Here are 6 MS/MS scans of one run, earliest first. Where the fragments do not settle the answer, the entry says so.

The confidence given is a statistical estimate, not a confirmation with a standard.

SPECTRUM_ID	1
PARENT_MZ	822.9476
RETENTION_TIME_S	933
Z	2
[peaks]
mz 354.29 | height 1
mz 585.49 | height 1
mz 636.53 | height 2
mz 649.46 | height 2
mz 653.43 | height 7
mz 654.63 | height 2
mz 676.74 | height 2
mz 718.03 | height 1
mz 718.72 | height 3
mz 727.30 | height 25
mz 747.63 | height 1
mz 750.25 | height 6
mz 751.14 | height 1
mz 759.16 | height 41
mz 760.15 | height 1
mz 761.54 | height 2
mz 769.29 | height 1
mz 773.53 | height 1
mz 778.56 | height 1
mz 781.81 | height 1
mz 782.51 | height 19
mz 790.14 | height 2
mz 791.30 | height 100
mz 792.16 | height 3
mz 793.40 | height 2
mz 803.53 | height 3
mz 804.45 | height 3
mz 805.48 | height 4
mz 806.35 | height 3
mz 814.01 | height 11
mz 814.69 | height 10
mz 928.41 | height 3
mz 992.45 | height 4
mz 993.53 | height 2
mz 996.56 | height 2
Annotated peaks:
y8+	992.45
b5+	653.43
parent-H2O++	814.01
y8+ isotope	993.53
ID: RRKPDTIEVQQM[+15.9949]K (0.90)
Mods: oxidation on M12; Formula: C68H121N23O22S; Theoretical neutral mass: 1643.8777 Da; Precursor mass error: +1.8 ppm; Backbone bonds with an ion: 1 of 12; Measured neutral mass: 1643.881 Da

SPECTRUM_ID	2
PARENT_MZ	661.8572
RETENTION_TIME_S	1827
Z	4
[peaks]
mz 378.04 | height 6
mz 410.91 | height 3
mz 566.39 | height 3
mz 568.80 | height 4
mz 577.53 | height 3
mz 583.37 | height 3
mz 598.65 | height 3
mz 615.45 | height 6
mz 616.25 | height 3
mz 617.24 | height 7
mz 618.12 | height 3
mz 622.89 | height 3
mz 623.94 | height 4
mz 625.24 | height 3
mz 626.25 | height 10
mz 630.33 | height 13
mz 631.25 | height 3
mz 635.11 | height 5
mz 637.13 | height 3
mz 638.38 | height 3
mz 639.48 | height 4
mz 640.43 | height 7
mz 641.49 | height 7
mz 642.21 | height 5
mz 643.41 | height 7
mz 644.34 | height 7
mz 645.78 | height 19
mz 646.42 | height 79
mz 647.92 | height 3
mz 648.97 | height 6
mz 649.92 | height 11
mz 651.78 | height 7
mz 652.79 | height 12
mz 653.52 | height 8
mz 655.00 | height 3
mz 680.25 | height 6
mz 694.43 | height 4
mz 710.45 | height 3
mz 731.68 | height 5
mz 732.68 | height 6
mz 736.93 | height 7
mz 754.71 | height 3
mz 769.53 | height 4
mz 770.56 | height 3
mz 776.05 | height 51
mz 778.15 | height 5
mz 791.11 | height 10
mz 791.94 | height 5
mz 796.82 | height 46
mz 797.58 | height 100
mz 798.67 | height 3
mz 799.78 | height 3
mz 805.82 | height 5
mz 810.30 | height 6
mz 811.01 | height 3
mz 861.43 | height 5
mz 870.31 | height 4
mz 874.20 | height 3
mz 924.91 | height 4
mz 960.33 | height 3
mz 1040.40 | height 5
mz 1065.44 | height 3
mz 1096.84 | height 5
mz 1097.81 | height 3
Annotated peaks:
y5+	626.25
y20+++	796.82
b6+	566.39
b8+	797.58
b8+ isotope	798.67
ID: AGKPVIC[+57.0215]ATQM[+15.9949]LESM[+15.9949]IKKPRPTR (0.98)
Mods: carbamidomethylation on C7, oxidation on M11 and oxidation on M15; Formula: C112H198N34O33S3; Theoretical neutral mass: 2643.4023 Da; Precursor mass error: -1.0 ppm; Backbone bonds with an ion: 4 of 22; Measured neutral mass: 2643.400 Da

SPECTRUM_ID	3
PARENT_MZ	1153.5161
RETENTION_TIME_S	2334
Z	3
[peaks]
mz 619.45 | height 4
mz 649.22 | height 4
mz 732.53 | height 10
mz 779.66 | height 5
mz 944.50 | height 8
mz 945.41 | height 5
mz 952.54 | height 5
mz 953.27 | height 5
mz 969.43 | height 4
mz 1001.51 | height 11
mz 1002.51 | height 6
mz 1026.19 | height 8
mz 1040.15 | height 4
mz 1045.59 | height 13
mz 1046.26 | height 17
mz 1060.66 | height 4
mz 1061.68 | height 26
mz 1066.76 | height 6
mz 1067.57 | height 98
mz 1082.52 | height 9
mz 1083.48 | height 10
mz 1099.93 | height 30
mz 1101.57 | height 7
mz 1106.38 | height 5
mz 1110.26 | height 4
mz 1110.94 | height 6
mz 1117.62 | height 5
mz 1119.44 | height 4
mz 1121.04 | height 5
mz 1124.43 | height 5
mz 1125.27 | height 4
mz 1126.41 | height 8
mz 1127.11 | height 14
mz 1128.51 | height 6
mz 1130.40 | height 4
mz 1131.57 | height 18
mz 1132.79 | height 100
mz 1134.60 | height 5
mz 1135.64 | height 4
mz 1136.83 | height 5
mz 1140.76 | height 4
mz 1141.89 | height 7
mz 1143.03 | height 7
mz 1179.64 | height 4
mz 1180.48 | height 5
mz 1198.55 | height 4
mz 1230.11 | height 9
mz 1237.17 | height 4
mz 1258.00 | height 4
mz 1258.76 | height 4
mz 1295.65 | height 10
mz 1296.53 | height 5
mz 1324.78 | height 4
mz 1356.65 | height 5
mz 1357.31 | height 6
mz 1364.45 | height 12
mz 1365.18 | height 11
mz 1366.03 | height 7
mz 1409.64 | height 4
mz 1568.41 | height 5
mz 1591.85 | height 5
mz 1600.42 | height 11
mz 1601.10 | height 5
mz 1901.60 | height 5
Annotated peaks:
y6+	619.45
y7+	732.53
y9+	944.50
y10+	1001.51
y12+	1295.65
y21++	1179.64
y22++	1237.17
y24++	1365.18
b10+	1101.57
b18++	1026.19
b19++	1082.52
b22++	1258.00
b24++	1364.45
y11-NH3+	1131.57
b10-H2O+	1083.48
b28-H2O+++	1046.26
y9+ isotope	945.41
y10+ isotope	1002.51
y12+ isotope	1296.53
ID: LFPSGLDQKDM[+15.9949]HGDSEYNIM[+15.9949]FGPDIC[+57.0215]GPGTK (0.90)
Mods: oxidation on M11, oxidation on M20 and carbamidomethylation on C26; Formula: C149H224N38O51S3; Theoretical neutral mass: 3457.5265 Da; Precursor mass error: -0.0 ppm; Backbone bonds with an ion: 9 of 30; Measured neutral mass: 3457.526 Da

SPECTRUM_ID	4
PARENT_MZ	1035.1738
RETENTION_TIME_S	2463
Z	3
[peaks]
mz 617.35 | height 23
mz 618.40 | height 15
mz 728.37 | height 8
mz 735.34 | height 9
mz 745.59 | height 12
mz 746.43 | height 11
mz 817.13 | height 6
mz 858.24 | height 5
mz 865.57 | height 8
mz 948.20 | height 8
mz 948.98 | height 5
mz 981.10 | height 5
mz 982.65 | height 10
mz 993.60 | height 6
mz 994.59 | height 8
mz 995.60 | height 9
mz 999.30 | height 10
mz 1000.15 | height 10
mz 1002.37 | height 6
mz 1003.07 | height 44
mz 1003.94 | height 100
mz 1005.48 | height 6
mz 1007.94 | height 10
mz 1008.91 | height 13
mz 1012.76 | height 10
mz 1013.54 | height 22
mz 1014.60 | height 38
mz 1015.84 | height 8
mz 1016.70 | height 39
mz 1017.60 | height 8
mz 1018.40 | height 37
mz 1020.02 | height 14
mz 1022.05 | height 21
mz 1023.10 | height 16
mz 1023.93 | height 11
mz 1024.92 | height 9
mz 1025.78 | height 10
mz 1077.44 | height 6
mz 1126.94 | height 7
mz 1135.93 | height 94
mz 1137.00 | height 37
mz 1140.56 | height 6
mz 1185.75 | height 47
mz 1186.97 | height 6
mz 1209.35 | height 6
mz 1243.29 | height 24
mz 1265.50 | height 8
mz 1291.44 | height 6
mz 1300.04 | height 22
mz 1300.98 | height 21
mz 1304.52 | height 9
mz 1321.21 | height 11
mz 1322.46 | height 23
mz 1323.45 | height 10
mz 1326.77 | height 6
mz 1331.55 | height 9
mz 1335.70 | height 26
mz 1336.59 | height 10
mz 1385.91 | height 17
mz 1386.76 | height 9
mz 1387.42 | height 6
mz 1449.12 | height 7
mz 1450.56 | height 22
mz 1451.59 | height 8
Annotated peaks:
y20++	1135.93
y23++	1300.04
y25++	1385.91
b7+	735.34
b10+	1018.40
ID: M[+15.9949]DATANDVPSPYEVKGFPTIYFSPANKK (0.90)
Mods: oxidation on M1; Formula: C141H211N33O44S; Theoretical neutral mass: 3102.5008 Da; Precursor mass error: -0.4 ppm; Backbone bonds with an ion: 5 of 27; Measured neutral mass: 3102.500 Da

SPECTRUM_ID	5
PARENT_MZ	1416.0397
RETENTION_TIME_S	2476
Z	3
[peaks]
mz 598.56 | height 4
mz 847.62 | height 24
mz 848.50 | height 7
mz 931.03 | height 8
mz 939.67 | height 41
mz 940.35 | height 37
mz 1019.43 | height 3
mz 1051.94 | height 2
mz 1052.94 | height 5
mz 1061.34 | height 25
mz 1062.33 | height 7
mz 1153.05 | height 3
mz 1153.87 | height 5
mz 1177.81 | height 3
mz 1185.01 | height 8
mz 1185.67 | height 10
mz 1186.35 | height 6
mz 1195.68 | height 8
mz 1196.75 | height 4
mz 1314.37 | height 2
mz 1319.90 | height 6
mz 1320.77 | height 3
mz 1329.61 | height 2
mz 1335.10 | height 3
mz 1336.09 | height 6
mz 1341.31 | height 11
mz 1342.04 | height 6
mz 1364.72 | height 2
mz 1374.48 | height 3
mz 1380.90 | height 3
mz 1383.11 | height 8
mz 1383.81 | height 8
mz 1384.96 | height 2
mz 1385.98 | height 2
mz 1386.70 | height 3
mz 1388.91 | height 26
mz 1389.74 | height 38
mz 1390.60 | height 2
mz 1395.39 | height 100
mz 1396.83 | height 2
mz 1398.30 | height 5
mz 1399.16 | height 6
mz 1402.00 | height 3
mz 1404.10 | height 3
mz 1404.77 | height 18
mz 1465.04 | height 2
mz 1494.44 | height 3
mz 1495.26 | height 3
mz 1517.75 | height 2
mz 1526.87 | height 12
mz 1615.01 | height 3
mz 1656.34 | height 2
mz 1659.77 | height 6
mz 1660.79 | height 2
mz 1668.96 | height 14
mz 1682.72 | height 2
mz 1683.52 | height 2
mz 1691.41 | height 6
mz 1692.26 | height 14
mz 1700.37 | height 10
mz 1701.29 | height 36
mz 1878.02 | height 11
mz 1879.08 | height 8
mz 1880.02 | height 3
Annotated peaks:
y7+	847.62
y9+	1019.43
y12+	1319.90
y22++	1185.01
y38+++	1341.31
b11+	1195.68
b11++	598.56
b18+	1878.02
b18++	939.67
b21++	1061.34
b33++	1700.37
b33-H2O++	1691.41
y7+ isotope	848.50
b11+ isotope	1196.75
y12+ isotope	1320.77
b18+ isotope	1879.08
ID: KPRPTRAEGSDVANAVLDGADC[+57.0215]IM[+15.9949]LSGETAKGDYPLEAVR (0.60) or another sequence or form (0.40)
Measured neutral mass: 4245.097 Da

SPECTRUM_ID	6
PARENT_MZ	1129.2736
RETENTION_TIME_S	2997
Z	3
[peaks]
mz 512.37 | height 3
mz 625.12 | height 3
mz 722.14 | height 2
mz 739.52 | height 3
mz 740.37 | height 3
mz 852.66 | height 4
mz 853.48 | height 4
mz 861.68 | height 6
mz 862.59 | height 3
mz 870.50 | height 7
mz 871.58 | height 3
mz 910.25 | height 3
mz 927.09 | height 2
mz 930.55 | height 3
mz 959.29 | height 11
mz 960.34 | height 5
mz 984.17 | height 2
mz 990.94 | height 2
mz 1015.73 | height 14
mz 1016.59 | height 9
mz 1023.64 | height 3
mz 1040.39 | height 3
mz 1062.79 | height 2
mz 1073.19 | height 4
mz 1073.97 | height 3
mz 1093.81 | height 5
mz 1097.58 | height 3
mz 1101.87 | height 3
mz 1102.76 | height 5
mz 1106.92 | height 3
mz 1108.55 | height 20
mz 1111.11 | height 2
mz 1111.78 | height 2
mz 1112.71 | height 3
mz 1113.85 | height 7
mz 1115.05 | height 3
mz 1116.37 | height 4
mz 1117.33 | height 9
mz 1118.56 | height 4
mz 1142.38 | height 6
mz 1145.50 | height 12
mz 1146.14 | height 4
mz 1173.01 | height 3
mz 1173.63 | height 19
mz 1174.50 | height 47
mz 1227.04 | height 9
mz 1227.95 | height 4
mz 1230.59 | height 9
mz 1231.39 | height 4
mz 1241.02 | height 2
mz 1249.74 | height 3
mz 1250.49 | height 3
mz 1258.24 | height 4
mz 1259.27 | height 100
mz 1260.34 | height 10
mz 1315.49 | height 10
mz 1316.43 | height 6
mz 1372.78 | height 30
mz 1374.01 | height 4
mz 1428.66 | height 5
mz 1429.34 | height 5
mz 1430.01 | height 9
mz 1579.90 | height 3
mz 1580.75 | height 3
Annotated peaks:
y8+	861.68
y10+	1102.76
y17++	930.55
y18++	959.29
y19++	1015.73
y20++	1073.19
y22++	1145.50
y24++	1230.59
y26++	1315.49
b8+	870.50
b11+	1097.58
b5-H2O+	512.37
y11+ or y23++	1173.63
y8+ isotope	862.59
b8+ isotope	871.58
ID: SITDIINIGIGGSDLGPLM[+15.9949]VTEALKPYSKGGPR (0.90)
Mods: oxidation on M19; Formula: C149H249N39O48S; Theoretical neutral mass: 3384.7963 Da; Precursor mass error: +0.8 ppm; Backbone bonds with an ion: 10 of 32; Measured neutral mass: 3384.799 Da

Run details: The analysed material came from Mus musculus. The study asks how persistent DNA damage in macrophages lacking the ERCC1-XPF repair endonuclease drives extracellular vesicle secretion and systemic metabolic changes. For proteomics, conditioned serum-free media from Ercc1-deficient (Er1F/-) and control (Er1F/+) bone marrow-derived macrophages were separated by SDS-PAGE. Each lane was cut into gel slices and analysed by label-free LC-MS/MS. Recorded for this sample: run type: fraction series; material: bone marrow-derived macrophage conditioned medium; medium: serum-free medium; time: 24 hours culture; extract: SDS-PAGE gel slices, in-gel trypsin digest. Digestion was done with trypsin. Tandem mass spectra were obtained on LTQ Orbitrap. The fragment scans are low resolution (about ±0.5 m/z).